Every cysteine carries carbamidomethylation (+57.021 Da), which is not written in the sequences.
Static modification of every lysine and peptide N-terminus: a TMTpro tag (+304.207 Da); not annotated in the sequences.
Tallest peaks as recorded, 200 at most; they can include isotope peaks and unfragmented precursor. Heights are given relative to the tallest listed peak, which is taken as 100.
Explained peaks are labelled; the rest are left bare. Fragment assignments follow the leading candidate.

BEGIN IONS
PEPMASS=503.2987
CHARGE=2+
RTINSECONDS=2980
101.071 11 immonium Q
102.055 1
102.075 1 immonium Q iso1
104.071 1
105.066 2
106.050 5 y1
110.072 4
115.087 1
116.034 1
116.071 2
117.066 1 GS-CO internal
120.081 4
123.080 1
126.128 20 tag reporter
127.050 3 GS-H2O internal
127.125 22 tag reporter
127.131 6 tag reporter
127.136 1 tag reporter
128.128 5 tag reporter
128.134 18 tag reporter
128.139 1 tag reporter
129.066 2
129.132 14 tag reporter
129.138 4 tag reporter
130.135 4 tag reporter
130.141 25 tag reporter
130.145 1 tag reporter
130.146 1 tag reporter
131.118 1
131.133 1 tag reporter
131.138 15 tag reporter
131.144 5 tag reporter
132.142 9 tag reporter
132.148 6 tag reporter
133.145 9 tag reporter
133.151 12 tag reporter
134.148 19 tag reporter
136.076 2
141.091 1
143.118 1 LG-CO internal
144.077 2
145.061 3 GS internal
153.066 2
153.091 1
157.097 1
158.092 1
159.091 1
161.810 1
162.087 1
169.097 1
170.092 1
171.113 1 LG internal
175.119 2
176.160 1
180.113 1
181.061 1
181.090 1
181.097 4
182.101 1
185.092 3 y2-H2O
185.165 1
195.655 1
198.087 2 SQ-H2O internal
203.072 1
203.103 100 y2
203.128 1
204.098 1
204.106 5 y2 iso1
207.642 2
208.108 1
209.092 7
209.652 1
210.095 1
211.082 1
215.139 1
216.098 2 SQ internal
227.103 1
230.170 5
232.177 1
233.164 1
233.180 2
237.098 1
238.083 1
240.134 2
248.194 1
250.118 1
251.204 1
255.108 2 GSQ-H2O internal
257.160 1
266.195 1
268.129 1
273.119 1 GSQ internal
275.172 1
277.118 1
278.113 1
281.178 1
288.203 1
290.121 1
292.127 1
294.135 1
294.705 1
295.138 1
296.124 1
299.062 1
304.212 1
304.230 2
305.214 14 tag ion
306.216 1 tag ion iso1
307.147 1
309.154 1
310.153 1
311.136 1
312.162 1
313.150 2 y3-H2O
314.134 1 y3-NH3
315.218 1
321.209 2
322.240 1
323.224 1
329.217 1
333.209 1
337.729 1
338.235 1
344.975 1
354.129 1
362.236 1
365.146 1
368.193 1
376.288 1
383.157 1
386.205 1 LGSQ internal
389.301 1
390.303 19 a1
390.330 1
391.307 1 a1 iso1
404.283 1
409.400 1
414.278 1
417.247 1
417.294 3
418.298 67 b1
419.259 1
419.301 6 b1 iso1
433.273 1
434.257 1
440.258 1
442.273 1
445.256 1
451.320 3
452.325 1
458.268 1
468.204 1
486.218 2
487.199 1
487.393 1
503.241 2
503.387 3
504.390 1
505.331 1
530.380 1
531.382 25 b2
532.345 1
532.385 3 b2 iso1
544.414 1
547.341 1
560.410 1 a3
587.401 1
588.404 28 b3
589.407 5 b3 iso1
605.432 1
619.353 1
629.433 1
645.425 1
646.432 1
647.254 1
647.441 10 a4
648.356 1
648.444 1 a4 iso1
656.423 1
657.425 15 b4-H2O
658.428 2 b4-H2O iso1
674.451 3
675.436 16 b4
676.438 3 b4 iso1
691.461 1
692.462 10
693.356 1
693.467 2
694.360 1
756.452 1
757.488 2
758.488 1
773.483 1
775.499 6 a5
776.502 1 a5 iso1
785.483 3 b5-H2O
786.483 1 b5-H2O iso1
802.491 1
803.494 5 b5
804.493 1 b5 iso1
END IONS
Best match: LLGSQPS - 99%
Modifications: only the fixed ones
Formula: C38[13C]7H77N9[15N]2O14
Intensity explained: 80%
Cleavages seen: 6 of 6
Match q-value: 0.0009
Stretches of unproven order: none

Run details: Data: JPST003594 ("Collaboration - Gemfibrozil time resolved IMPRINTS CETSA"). Sample organism: Homo sapiens. The sample: strain: PC3; fraction: 12. Digest: trypsin. Tandem mass spectra were obtained on Q Exactive by means of HCD fragmentation.